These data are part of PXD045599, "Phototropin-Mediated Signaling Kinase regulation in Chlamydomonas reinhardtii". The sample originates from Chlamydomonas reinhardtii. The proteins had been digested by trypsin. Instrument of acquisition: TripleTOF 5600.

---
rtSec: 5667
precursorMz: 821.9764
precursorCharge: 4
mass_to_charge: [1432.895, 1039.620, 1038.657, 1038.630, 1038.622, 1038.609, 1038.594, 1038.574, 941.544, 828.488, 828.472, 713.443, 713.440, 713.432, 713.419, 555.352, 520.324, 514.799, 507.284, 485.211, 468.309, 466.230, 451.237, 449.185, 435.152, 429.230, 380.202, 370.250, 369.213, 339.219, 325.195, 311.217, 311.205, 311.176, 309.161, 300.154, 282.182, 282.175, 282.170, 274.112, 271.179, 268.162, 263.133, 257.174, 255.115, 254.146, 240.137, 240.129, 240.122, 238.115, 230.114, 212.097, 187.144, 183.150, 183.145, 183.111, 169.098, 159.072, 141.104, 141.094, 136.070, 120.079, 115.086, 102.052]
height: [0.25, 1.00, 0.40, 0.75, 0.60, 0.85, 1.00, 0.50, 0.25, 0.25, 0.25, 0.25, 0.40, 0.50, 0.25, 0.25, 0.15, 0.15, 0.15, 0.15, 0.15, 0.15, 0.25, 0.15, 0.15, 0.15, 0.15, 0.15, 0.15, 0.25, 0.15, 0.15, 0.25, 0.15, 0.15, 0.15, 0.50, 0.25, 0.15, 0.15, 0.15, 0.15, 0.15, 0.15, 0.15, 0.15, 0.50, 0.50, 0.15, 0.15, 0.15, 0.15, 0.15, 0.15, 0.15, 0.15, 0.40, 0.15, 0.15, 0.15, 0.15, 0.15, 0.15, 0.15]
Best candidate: IT(ph)PRPVGAALSAAASAPAAVPALIPLDGTPALVR (50%) / ITPRPVGAALS(ph)AAASAPAAVPALIPLDGTPALVR (10%)
Precursor neutral mass: 3283.876 Da
Marked peaks under the best match:
713.432	y7+
941.544	y9+
1038.594	y10+
370.250	y3-NH3+
828.488	y17-H2O++